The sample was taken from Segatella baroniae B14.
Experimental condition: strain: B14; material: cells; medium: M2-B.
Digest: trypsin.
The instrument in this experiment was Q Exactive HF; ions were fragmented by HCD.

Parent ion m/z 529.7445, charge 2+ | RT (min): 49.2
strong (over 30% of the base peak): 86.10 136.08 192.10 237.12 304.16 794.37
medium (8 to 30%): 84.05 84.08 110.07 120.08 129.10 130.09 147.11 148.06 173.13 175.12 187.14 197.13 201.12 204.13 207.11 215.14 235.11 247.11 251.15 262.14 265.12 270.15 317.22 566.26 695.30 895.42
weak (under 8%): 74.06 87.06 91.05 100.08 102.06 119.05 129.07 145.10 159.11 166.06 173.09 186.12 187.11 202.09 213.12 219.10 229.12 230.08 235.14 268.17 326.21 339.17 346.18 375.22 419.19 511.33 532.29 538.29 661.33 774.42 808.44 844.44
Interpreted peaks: 175.12 -> y1, 304.16 -> y2, 419.19 -> y3, 566.26 -> y4, 695.30 -> y5, 794.37 -> y6, 895.42 -> y7, 265.12 -> b2, 247.11 -> b2-H2O, 346.18 -> b3-H2O, 237.12 -> a2, 173.13 -> internal TV-CO, 201.12 -> internal TV, 229.12 -> internal VE, 74.06 -> T immonium, 84.05 -> E-H2O immonium, 102.06 -> E immonium, 120.08 -> F immonium, 136.08 -> Y immonium
Assignment: YTVEFDER
Confidence: 99%
Other contenders: none
Modifications: none; Formula: C47H67N11O17; Error: +2.6 ppm; Share of listed intensity explained: 47%; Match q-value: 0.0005; Species: Segatella baroniae; Observed mass: 1057.474 Da